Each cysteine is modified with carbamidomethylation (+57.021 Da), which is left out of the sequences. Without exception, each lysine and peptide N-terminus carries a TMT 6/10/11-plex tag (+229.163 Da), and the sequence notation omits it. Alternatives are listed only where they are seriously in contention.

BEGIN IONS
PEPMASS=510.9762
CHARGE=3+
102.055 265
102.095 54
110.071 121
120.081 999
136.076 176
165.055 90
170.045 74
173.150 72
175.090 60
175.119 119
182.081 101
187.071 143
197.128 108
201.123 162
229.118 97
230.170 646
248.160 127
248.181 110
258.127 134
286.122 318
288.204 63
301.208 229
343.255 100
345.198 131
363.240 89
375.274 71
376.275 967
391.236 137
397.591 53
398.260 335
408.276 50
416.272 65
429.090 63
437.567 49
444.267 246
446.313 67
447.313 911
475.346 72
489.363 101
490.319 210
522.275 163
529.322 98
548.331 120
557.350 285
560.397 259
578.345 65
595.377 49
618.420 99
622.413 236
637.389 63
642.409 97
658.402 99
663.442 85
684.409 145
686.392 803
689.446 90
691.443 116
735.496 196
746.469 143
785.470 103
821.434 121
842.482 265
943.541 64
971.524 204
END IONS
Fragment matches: 376.275 is y1, 447.313 is y2, 560.397 is y3, 689.446 is y4, 345.198 is b1, 444.267 is b2, 557.350 is b3, 686.392 is b4, 842.482 is b6, 971.524 is b7, 416.272 is a2, 658.402 is a4, 102.055 is Imm-E, 230.170 is tag ion
Suggested sequence: DVLEVGELAK [secure, 99%]
PTMs: only the fixed ones
Chemical formula: C63[13C]8H121N13[15N]2O21
Mass error: -0.2 ppm
Explained intensity: 44%
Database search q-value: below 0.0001
Organism: Rattus norvegicus
Residues whose order the peaks leave open: V5-G6

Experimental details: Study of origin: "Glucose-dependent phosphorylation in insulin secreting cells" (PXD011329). Species: Rattus norvegicus. Sample conditions: strain: INS-1E; material: cell lysate; medium: Krebs-Ringer bicarbonate HEPES buffer; multiplexed conditions: high glucose 16.7 mM and low glucose 2.5 mM at 5, 30 and 60 min. Cleavage enzyme: trypsin. Acquired on LTQ Orbitrap Elite.